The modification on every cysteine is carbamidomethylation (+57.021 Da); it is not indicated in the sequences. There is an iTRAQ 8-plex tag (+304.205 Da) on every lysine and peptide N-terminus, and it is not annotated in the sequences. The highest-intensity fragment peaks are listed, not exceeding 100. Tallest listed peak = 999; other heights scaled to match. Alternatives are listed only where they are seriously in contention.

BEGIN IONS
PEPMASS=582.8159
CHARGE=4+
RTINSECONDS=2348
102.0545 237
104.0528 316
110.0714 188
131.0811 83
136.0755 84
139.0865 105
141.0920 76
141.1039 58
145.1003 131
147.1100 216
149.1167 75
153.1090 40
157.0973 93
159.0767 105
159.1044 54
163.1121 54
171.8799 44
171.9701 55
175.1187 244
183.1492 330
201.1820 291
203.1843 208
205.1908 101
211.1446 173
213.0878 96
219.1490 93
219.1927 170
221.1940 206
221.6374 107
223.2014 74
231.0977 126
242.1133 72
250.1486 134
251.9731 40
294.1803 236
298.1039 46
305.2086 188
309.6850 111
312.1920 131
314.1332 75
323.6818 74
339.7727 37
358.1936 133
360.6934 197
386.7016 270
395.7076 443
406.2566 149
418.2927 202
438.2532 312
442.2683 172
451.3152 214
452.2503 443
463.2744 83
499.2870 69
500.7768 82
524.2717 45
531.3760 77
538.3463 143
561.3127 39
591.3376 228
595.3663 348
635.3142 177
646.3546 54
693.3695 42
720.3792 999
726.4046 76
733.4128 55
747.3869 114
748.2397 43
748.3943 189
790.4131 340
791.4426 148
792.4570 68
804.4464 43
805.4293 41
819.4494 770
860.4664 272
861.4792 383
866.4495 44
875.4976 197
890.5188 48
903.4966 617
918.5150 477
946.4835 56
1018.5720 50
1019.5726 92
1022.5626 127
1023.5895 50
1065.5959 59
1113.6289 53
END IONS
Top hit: HGFSGIPITETGTMGSK (prob. 0.99)
PTMs: only the fixed ones
Molecular formula: C88[13C]14H166N26[15N]2O31S
Calculated mass: 2327.2405 Da
Mass error: -2.6 ppm
Share of listed intensity explained: 36%
Backbone bonds with an ion: 11 of 16
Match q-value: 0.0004
Observed mass: 2327.234 Da
Residues the ladder does not order: S4-G5, T9-T13
Identified fragments:
mz,ion
102.0545,E immonium
104.0528,M immonium
110.0714,H immonium
221.6374,b1++
250.1486,b2++
294.1803,internal PIT-H2O
305.2086,intact tag
312.1920,internal PIT
323.6818,b3++
358.1936,b4-H2O++
386.7016,b5-H2O++
395.7076,b5++
442.2683,b1+
451.3152,y1+
452.2503,b6++
499.2870,b2+
500.7768,b7++
538.3463,y2+
595.3663,y3+
646.3546,b3+
726.4046,y4+
790.4131,b5+
875.4976,a6+
903.4966,b6+
1113.6289,b8+

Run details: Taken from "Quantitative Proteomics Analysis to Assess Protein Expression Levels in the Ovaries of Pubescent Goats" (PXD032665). Source species: Capra hircus. Sample details: strain: Anhui white goat; material: ovary; itraq mix: prepubertal and pubertal ovaries. Digestion: trypsin. MS used: Q Exactive HF.